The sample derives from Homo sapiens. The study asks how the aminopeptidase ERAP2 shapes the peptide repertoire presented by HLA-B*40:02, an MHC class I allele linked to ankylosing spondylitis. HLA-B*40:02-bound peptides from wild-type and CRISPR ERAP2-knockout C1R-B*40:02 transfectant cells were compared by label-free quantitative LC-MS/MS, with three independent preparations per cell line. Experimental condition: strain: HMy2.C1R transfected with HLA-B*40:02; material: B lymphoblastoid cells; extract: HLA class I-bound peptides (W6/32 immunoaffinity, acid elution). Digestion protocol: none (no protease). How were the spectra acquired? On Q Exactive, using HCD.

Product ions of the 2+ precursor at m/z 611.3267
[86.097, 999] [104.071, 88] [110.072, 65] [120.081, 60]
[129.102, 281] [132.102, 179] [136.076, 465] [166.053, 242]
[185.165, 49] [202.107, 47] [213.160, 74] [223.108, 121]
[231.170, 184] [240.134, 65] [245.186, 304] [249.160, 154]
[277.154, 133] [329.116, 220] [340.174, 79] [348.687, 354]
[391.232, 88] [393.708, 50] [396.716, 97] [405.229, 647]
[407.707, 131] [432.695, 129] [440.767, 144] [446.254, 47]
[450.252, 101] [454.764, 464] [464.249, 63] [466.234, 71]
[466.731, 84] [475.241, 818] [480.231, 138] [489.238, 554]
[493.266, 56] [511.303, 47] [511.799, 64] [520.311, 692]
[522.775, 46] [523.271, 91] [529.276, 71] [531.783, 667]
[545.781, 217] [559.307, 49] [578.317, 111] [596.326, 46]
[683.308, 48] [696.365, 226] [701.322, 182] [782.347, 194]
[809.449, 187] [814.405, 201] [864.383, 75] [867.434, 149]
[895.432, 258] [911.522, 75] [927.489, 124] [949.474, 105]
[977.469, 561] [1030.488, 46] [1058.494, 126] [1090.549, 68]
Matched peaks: 132.102 -> y1 +L | 245.186 -> y2 +I | 529.276 -> b4 | 701.322 -> b6 +GD | 814.405 -> b7 +L | 407.707 -> b7++ | 977.469 -> b8 +Y | 489.238 -> b8++ | 1090.549 -> b9 +I | 545.781 -> b9++ | 683.308 -> b6-H2O | 480.231 -> b8-H2O++ | 949.474 -> a8 | 86.097 -> Imm-L/I | 136.076 -> Imm-Y
Putative peptide: REKDGDLYIL (high, 99%)
Mods: none; Error: -1.0 ppm; Matched intensity: 34%; Bond coverage: 5 of 9; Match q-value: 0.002; Protein's organism: Homo sapiens; Order not fixed by the main ion series: R1-D4, G5-D6